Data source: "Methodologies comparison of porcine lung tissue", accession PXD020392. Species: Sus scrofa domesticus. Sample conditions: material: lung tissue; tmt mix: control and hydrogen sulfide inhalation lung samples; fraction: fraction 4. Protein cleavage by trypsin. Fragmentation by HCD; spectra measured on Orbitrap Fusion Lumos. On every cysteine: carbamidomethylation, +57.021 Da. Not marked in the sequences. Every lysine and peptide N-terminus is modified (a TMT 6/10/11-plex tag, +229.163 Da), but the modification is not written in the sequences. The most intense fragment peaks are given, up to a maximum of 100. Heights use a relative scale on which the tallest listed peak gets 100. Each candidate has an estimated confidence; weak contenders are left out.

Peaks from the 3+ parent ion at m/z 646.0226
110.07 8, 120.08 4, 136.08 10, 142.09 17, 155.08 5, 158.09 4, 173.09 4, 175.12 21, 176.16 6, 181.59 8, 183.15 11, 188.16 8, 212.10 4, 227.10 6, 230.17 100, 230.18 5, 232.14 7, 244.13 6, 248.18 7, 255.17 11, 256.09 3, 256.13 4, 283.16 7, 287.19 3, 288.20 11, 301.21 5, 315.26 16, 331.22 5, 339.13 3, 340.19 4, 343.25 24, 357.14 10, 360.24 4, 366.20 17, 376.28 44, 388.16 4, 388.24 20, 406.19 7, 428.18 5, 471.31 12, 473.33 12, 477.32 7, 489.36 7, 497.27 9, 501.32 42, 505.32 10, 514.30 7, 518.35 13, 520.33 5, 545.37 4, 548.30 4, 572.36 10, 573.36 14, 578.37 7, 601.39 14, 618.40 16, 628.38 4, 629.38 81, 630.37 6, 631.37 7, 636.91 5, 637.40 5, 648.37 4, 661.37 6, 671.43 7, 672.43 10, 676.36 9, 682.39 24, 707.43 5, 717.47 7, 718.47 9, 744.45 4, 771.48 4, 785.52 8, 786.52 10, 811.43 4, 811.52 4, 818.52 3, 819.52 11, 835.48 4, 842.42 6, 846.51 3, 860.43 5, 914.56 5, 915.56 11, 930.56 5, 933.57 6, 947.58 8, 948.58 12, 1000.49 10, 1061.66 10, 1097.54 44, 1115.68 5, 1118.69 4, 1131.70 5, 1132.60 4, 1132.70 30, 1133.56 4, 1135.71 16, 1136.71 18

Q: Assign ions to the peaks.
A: 175.12 -> y1 | 288.20 -> y2 | 514.30 -> y4 | 682.39 -> y6 | 842.42 -> y7 | 1000.49 -> y9 | 1097.54 -> y10 | 287.19 -> b1 | 388.24 -> b2 | 501.32 -> b3 | 629.38 -> b4 | 158.09 -> y1-NH3 | 497.27 -> y4-NH3 | 360.24 -> a2 | 473.33 -> a3 | 601.39 -> a4 | 256.13 -> int PGT | 340.19 -> int PEI | 230.17 -> tag ion

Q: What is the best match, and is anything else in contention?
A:
1. GTLQPLPGTCPAPEIR (0.99)
Likely also present: LQTVLEK, 2+, precursor 644.92. Ions: 376.28 -> y1 | 471.31 -> b2 | 505.32 -> y2 | 572.36 -> b3 | 618.40 -> y3 | 671.43 -> b4 | 717.47 -> y4 | 818.52 -> y5